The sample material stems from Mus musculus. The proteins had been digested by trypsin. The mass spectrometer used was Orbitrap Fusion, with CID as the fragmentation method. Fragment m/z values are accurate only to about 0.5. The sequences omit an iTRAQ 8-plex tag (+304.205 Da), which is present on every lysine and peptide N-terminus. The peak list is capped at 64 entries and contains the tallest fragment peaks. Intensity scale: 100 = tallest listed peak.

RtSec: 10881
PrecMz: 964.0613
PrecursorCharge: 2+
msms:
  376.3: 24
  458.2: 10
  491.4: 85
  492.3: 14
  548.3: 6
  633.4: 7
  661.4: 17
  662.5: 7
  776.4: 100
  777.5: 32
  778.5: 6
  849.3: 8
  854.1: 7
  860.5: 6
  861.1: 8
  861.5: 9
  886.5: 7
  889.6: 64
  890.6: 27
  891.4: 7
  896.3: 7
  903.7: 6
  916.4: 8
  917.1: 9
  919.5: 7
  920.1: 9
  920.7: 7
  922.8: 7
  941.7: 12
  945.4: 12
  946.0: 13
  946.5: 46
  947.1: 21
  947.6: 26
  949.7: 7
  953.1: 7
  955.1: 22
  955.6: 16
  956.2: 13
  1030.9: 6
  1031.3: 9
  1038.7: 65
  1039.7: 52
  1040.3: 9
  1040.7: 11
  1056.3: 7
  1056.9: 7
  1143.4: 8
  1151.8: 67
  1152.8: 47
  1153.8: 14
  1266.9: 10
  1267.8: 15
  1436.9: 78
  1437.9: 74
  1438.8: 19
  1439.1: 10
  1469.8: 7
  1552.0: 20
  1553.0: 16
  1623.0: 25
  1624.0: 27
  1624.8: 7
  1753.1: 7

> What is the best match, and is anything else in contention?
ADGLDIPQLLEAVLR, almost certain, 99%

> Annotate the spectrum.
376.3 -> b1; 458.2 -> y4; 491.4 -> b2; 492.3 -> b2 isotope; 548.3 -> b3; 633.4 -> a4; 661.4 -> b4; 662.5 -> b4 isotope; 776.4 -> b5; 777.5 -> b5 isotope; 861.5 -> a6; 889.6 -> b6; 890.6 -> b6 isotope; 941.7 -> y8; 955.1 -> parent-H2O^2; 1038.7 -> y9; 1039.7 -> y9 isotope; 1151.8 -> y10; 1152.8 -> y10 isotope; 1266.9 -> y11; 1436.9 -> y13; 1437.9 -> y13 isotope; 1469.8 -> b11; 1552.0 -> y14; 1553.0 -> y14 isotope; 1623.0 -> b13-NH3; 1624.0 -> b13-NH3 isotope; 1753.1 -> b14

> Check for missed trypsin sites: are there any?
It has none.

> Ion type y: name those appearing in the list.
y4, y8, y9, y10, y11, y13 and y14.